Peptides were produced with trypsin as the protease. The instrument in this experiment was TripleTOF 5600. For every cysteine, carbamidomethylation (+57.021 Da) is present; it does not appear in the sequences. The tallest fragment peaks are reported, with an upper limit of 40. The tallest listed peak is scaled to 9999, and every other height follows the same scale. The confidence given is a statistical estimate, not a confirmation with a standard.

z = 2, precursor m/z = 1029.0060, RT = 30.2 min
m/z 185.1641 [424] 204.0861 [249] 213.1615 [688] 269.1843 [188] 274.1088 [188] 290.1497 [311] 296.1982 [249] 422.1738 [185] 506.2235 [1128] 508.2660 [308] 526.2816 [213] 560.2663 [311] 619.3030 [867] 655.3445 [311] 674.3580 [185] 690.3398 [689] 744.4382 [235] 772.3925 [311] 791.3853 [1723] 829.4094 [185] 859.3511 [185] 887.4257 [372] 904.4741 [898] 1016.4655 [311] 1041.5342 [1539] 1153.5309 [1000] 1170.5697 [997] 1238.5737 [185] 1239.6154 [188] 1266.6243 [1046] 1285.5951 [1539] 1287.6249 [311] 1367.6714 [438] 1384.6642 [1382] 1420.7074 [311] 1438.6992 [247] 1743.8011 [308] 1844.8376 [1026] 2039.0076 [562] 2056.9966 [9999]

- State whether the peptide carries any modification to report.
  No, nothing to report.

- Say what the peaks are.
  2056.9966 parent, 791.3853 y7, 1041.5342 y9, 1285.5951 y11, 1384.6642 y12, 506.2235 y4, 1266.6243 b11, 1844.8376 y16, 1153.5309 b10, 1170.5697 y10, 904.4741 y8, 619.3030 y5, 690.3398 y6, 213.1615 b2, 1367.6714 b12, 185.1641 a2, 887.4257 b8, 290.1497 y2, 1016.4655 b9, 1420.7074 b13-H2O, 1743.8011 y15, 296.1982 b3-H2O, 1438.6992 b13, 526.2816 b5-H2O

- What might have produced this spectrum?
  1) VLTTEEVDEHLTAISERD	0.99

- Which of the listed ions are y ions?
  y2, y4, y5, y6, y7, y8, y9, y10, y11, y12, y15 and y16.